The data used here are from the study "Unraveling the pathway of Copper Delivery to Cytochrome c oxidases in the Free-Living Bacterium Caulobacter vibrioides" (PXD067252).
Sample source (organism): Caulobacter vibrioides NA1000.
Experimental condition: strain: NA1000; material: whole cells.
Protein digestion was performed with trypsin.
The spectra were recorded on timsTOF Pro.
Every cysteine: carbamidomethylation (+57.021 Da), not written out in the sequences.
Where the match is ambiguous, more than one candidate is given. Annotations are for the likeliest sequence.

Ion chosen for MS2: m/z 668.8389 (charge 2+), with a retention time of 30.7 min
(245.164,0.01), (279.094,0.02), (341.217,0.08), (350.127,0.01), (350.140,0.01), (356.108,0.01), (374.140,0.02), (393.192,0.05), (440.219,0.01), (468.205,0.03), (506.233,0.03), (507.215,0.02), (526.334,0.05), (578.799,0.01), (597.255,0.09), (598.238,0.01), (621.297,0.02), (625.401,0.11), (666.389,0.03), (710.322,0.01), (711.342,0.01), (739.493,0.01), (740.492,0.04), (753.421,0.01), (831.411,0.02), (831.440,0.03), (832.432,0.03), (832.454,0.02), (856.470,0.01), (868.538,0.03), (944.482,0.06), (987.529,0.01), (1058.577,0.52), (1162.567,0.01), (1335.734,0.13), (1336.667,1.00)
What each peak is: 1336.67 precursor, 1058.58 y9, 944.48 b8, 393.19 y3, 831.44 y7, 506.23 b4, 621.30 y5, 279.09 b2, 1162.57 b10, 987.53 y8, 350.14 b3, 578.80 y10-NH3 2+
Peptide candidates:
1) YDARPIIDSMR, probability 99%
Error: +2.0 ppm; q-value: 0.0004; Measured neutral mass: 1335.663 Da; Termini: one end was not made by the enzyme